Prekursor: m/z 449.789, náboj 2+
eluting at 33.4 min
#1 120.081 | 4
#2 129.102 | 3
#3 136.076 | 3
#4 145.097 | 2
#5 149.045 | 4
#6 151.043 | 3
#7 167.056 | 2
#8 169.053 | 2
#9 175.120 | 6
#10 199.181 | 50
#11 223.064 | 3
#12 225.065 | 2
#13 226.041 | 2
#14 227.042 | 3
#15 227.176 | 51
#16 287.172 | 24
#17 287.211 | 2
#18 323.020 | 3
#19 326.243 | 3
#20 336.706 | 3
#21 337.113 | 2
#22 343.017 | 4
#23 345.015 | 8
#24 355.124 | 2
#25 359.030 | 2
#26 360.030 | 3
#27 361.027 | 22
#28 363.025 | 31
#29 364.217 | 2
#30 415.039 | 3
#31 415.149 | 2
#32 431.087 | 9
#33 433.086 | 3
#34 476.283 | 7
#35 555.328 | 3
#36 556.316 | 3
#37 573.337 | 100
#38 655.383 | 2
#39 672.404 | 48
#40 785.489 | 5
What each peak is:
y1	175.120
y4	476.283
y5	573.337
y5²⁺	287.172
y6	672.404
y6²⁺	336.706
y7	785.489
b2	227.176
b3	326.243
y5-H2O	555.328
y6-NH3	655.383
a2	199.181
Possible identities: {"LIVPSTLR": "confident"}
Modified residues: none; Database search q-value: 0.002; Precursor neutral mass: 897.563 Da; Residues whose order the peaks leave open: S5-L7

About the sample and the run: Cleaved with trypsin. Peptides were fragmented with HCD and the spectra were recorded on LTQ Orbitrap Elite.